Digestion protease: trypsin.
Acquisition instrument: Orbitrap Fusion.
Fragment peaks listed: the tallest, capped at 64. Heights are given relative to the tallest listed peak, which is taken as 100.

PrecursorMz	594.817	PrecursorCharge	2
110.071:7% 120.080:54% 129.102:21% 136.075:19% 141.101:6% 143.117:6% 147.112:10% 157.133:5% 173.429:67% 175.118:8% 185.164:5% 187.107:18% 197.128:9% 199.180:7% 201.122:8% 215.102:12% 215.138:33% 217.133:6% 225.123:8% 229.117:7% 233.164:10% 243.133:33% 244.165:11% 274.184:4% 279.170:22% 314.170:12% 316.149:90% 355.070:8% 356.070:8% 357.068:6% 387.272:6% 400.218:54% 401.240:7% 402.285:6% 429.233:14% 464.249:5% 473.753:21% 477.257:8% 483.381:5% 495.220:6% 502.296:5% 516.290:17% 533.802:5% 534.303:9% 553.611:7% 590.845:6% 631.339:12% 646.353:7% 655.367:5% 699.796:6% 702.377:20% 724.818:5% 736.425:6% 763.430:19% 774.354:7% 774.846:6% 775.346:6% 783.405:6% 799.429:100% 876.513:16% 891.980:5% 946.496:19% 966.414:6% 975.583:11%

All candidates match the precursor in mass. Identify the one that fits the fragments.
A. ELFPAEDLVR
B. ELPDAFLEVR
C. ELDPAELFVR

A, sequence ELFPAEDLVR.

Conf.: 0.99
Matched peaks: {"y7": 799.429, "y7^2+": 400.218, "imm F": 120.080, "b2": 243.133, "a2": 215.138, "y8^2+": 473.753, "y6": 702.377, "y8": 946.496, "y5": 631.339, "y1": 175.118, "b2-H2O": 225.123, "y3": 387.272, "y4": 502.296, "y2": 274.184}